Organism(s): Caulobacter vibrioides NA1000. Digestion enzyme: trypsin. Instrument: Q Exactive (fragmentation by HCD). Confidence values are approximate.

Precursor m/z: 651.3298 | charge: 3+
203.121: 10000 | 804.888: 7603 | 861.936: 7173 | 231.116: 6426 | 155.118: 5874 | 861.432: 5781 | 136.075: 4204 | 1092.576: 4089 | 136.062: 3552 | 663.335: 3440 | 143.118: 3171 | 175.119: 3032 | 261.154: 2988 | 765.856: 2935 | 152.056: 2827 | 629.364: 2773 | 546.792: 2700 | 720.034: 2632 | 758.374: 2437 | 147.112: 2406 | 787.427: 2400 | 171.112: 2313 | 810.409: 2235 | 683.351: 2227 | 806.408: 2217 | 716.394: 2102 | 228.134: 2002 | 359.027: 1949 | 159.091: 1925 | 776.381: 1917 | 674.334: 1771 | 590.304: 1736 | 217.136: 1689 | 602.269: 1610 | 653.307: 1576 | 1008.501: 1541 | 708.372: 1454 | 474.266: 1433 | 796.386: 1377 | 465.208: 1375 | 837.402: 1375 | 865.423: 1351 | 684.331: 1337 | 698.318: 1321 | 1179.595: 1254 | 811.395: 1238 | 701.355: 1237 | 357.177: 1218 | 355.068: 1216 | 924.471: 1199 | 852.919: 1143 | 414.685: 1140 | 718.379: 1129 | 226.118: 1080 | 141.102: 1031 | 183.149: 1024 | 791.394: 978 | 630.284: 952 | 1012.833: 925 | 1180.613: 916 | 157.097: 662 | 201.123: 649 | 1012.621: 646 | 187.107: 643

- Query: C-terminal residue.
  Lysine [K].

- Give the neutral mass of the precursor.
  1950.968 Da, from (m/z − 1.00728) × 3.

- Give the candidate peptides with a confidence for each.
  1. VMIGGEWSPAHASPASIGGK	99%

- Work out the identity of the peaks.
  internal IG-CO 143.118 | y1 147.112 | imm(W) 159.091 | internal IG 171.112 | y2-NH3 187.107 | internal SI 201.123 | a2 203.121 | internal IGG 228.134 | b2 231.116 | y3 261.154 | internal IGGE 357.177 | y12²⁺ 546.792 | y13²⁺ 590.304 | y7 629.364 | b13-H2O²⁺ 653.307 | y14-H2O²⁺ 674.334 | y14²⁺ 683.351 | y8 716.394 | y16²⁺ 776.381 | y9 787.427 | y17-NH3²⁺ 796.386 | y17²⁺ 804.888 | b17-H2O²⁺ 837.402 | y18-NH3²⁺ 852.919 | y18²⁺ 861.432 | y18²⁺ iso1 861.936 | y12 1092.576 | y13 1179.595